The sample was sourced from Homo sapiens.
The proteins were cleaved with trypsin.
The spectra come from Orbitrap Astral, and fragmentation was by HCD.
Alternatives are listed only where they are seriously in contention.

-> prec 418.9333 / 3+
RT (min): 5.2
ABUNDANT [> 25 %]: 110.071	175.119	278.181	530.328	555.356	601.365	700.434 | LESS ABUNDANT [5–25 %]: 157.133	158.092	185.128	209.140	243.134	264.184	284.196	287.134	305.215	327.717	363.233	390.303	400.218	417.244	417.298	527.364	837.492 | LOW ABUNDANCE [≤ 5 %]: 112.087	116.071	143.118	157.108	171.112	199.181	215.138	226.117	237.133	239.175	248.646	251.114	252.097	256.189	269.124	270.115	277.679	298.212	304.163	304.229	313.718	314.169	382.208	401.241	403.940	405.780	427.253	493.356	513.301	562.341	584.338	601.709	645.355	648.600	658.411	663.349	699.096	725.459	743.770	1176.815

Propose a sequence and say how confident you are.
- (+304.21)-LHVAILER 0.99

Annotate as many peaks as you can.
- imm. H, 110.071
- y_5, 601.365
- b_2^2, 278.181
- b_2, 555.356
- y_6, 700.434
- y_1, 175.119
- y_4, 530.328
- a_1, 390.303
- y_3, 417.244
- y_2-NH3, 287.134
- a_2, 527.364
- b_3^2, 327.717
- cleaved tag, 305.215
- y_3-NH3, 400.218
- b_4^2, 363.233
- int. AI, 185.128
- y_7, 837.492
- y_1-NH3, 158.092
- int. AI-CO, 157.133
- int. VAI, 284.196
- int. LE, 243.134
- int. HV-CO, 209.140
- int. AIL, 298.212
- y_5-NH3, 584.338
- int. LE-CO, 215.138
- y_2, 304.163
- int. HV, 237.133
- imm. R-NH3, 112.087
- y_4-NH3, 513.301
- int. AILE, 427.253
- int. VA, 171.112
- y_1-H2O, 157.108
- b_4, 725.459
- int. VA-CO, 143.118

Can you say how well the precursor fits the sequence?
The mass error is 0.0 ppm, as the calculated m/z is 418.9333.

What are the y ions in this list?
y1, y2, y3, y4, y5, y6 and y7.